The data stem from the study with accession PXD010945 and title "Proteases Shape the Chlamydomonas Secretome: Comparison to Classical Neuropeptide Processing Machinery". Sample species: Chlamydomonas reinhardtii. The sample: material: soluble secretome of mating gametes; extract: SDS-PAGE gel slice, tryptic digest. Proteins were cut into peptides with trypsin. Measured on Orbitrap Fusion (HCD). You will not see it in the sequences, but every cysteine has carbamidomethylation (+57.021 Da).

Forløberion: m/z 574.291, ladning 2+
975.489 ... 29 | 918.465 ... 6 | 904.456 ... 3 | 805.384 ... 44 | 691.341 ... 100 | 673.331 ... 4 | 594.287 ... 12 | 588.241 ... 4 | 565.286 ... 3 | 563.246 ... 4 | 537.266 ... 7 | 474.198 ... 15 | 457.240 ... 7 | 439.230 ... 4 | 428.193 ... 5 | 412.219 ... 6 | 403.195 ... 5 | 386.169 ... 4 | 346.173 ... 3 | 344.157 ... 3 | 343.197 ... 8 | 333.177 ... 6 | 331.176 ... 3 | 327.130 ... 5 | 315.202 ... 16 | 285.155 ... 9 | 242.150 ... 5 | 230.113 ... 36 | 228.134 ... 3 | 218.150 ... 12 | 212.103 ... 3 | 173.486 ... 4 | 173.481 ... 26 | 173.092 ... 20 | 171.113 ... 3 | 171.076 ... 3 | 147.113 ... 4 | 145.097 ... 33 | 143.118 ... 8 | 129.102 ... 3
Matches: {"TAGLNPGGFDAK": "confident, 99%"}
Modified residues: none | Formula: C50H78N14O17 | Calculated mass: 1146.5669 Da | Explained intensity: 85% | From protein: NADH:flavin oxidoreductase/NADH oxidase N-terminal domain-containing protein (CHLRE_17g727300v5, A8J6R7) | Location: 353-364 | Protein's organism: Chlamydomonas reinhardtii | Precursor neutral mass: 1146.567 Da
Ion assignments: 129.102 [y1-H2O]; 143.118 [int(GL-CO)]; 145.097 [a2]; 147.113 [y1]; 171.113 [int(GL)]; 173.092 [b2]; 212.103 [b3-H2O]; 218.150 [y2]; 228.134 [int(LN)]; 230.113 [b3]; 242.150 [int(AGL)]; 285.155 [int(GLN)]; 315.202 [a4]; 333.177 [y3]; 343.197 [b4]; 346.173 [y7²⁺]; 403.195 [y8²⁺]; 439.230 [b5-H2O]; 457.240 [b5]; 474.198 [int(PGGFD)]; 537.266 [y5]; 565.286 [p-H2O²⁺]; 594.287 [y6]; 673.331 [y7-H2O]; 691.341 [y7]; 805.384 [y8]; 918.465 [y9]; 975.489 [y10]